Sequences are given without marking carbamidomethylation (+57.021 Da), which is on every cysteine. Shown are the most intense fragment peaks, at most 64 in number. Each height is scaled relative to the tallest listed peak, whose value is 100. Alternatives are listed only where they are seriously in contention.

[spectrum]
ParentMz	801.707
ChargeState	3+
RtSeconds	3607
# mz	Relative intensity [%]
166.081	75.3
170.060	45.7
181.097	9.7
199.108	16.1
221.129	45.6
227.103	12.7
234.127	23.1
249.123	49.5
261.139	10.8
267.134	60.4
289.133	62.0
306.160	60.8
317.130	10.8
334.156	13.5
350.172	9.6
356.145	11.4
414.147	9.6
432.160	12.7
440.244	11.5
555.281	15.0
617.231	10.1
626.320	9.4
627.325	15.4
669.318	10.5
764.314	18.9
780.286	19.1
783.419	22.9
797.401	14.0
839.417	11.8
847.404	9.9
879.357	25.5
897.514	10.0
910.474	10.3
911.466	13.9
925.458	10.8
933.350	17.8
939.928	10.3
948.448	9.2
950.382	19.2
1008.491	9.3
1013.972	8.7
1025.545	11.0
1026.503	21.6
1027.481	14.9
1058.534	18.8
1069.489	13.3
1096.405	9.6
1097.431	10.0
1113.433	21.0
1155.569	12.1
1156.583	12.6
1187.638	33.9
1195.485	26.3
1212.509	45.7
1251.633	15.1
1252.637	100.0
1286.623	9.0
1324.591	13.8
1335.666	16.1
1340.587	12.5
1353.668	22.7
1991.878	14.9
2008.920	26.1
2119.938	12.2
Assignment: WFDSNYHYVKPTLQDNQTF
Posterior probability: 0.90
Other possibilities: none
Modifications: none | Elemental formula: C112H151N27O33 | Calculated mass: 2402.0968 Da | Bond coverage: 6 of 18 | Protein match: 5-methyltetrahydropteroyltriglutamate--homocysteine S-methyltransferase (SMACR_05345, A0A8S8ZWH3) | Measured neutral mass: 2402.099 Da | Cleavage: one end was not made by the enzyme | Residues the ladder does not order: W1-F2, D3-H7, K10-N16, T18-F19
Fragment matches: 249.123 y2-H2O; 267.134 y2; 306.160 a2; 334.156 b2; 555.281 int. PTLQD; 669.318 int. PTLQDN; 847.404 y7-H2O; 925.458 y15-H2O 2+; 933.350 b7-NH3; 948.448 y8-H2O; 950.382 b7; 1096.405 b8-NH3; 1113.433 b8; 1195.485 b9-NH3; 1212.509 b9; 1991.878 b16-NH3; 2008.920 b16; 2119.938 b17-NH3

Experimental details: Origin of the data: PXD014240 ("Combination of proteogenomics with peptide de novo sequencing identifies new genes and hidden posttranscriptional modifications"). Organism(s): Sordaria macrospora. Experimental condition: strain: R19027 (wild type); genotype: wild type; genome: PRJNA391581; material: mycelium; time: 7 days; medium: BMM liquid medium; method: trypsin digestion, pH 8. Digestion was done with trypsin.